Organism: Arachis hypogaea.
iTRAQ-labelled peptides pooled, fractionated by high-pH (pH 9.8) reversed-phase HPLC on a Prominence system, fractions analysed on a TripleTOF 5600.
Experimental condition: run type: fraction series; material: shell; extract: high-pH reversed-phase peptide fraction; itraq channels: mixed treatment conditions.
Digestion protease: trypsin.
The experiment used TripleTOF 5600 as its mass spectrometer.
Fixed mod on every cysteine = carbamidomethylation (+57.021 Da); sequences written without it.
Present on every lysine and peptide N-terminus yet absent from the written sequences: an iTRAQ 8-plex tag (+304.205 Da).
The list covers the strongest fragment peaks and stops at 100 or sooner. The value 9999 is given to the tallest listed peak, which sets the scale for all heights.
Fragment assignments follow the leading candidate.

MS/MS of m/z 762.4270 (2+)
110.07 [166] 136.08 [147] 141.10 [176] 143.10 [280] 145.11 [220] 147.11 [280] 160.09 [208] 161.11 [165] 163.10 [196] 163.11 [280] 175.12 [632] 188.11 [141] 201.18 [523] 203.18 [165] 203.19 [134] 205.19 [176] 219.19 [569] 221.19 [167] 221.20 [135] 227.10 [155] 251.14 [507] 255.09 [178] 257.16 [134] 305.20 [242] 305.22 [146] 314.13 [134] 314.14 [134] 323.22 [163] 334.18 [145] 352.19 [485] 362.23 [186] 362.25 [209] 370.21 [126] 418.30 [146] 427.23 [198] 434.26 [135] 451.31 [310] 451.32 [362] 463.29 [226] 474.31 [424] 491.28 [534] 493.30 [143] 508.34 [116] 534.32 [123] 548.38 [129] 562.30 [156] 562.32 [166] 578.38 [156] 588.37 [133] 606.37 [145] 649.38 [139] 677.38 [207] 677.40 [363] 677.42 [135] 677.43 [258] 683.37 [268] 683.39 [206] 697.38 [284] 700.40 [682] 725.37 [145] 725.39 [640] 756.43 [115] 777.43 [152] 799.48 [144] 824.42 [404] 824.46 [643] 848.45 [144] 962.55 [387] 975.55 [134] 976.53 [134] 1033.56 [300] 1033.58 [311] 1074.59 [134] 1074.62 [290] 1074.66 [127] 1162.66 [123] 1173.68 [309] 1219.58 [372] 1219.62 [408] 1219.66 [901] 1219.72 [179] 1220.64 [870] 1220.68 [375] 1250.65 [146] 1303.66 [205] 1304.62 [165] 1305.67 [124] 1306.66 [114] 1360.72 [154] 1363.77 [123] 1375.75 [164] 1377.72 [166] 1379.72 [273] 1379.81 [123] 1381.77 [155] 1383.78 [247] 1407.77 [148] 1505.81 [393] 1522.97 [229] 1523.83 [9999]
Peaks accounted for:
m/z 175.12: y1 +R
m/z 474.31: y4 +SIV
m/z 700.40: y6 +PE
m/z 799.48: y7 +V
m/z 962.55: y8 +Y
m/z 1033.58: y9 +A
m/z 362.23: b1 +G
m/z 491.28: b2 +E
m/z 562.32: b3 +A
m/z 725.39: b4 +Y
m/z 824.46: b5 +V
m/z 1250.65: b9
m/z 257.16: y2-NH3
m/z 683.37: y6-NH3
m/z 463.29: a2
m/z 534.32: a3
m/z 136.08: imm(Y)
Best candidate: GEAYVPESIVR (99%)
PTMs: only the fixed ones; Formula: C61[13C]7H110N17[15N]O21; Calculated monoisotopic mass: 1522.8298 Da; Precursor error: +6.3 ppm; Share of listed intensity explained: 17%; Bond coverage: 8 of 10; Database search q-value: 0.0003; Order not shown by the fragments: P6-E7, S8-I9